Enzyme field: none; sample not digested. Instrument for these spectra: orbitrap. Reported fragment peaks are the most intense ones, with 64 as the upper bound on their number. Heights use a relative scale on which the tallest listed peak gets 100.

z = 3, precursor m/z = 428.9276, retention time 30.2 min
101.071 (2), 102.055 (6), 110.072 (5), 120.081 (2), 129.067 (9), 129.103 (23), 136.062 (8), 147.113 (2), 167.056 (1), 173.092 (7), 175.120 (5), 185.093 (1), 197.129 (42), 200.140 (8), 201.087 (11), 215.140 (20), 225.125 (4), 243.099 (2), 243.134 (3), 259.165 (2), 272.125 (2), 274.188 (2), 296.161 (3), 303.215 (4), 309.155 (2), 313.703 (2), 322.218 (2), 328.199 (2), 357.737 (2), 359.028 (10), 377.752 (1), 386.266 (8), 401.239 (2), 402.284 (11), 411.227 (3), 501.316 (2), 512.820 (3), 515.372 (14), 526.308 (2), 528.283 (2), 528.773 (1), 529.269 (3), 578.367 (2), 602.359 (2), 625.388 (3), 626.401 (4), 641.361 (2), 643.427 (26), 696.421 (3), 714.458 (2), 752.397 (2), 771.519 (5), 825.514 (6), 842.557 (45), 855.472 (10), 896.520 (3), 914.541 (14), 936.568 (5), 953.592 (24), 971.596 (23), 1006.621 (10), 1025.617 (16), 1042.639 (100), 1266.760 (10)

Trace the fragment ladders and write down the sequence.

Taking the precursor at m/z 428.9276 with its charge of 3+, we get a neutral mass of 1283.761 Da.

y ladder (C-terminus first), start = water + proton (19.018):
y1 147.113: +128.095 = K
y2 303.215: +156.102 = R
y3 402.284: +99.069 = V
y4 515.372: +113.088 = L/I
y5 643.427: +128.055 = Q
y6 771.519: +128.092 = K
y7 842.557: +71.038 = A
y8 971.596: +129.039 = E
y9 1042.639: +71.043 = A
Beyond the last y ion, up to the whole peptide (MH+): 242.13 = maybe E + L/I, or K + N; order not shown

The steps fix <242.13>AEAKQLVRK, where a mass stands for residues that they leave open. Leu and Ile weigh the same, so both are written L.

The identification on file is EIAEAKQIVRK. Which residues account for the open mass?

- EI: calculated 242.127, observed 242.13
The peptide's calculated mass is 1283.756 Da.

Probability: 99%
Annotation: 101.071: immonium Q | 102.055: a1 | 129.103: y1-H2O | 147.113: y1 | 173.092: internal AE-CO | 200.140: internal AK | 201.087: internal AE | 215.140: a2 | 225.125: b2-H2O | 243.134: b2 | 272.125: internal AEA | 296.161: b3-H2O | 303.215: y2 | 313.703: y5-NH3 2+ | 322.218: y5 2+ | 328.199: internal AKQ | 377.752: y6-NH3 2+ | 386.266: y6 2+ | 402.284: y3 | 512.820: y9-H2O 2+ | 515.372: y4 | 578.367: y10 2+ | 626.401: y5-NH3 | 643.427: y5 | 752.397: b7-H2O | 771.519: y6 | 842.557: y7 | 953.592: y8-H2O | 971.596: y8 | 1025.617: y9-NH3 | 1042.639: y9